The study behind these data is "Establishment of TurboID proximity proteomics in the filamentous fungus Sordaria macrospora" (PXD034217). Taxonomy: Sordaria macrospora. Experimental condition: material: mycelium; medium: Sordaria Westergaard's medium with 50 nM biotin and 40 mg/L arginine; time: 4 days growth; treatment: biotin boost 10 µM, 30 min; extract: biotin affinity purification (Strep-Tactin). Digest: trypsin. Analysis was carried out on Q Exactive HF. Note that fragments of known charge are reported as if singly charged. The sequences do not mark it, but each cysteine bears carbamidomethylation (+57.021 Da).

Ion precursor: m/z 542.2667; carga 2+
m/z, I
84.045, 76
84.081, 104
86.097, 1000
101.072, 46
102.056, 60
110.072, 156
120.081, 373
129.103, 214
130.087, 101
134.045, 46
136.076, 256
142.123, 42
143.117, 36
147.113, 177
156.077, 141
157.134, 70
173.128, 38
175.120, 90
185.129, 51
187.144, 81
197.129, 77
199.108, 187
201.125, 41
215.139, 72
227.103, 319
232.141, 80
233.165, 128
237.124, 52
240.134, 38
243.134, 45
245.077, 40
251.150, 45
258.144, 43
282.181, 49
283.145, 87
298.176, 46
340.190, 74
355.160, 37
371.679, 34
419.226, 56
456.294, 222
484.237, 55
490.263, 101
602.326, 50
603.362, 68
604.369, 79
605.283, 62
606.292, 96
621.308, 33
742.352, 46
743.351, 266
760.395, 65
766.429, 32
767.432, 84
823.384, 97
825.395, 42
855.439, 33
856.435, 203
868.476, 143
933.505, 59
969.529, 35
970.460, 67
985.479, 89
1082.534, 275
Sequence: IFDVS(+27.99)AFEK [35%] / something else [65%]
Neutral mass: 1082.519 Da
Peak assignments:
- 84.045: E-H2O immonium
- 84.081: K-NH3 immonium
- 86.097: L/I immonium
- 102.056: E immonium
- 120.081: F immonium
- 129.103: y1-H2O
- 130.087: y1-NH3
- 147.113: y1
- 233.165: a2
- 258.144: y2-H2O
- 823.384: y7
- 970.460: y8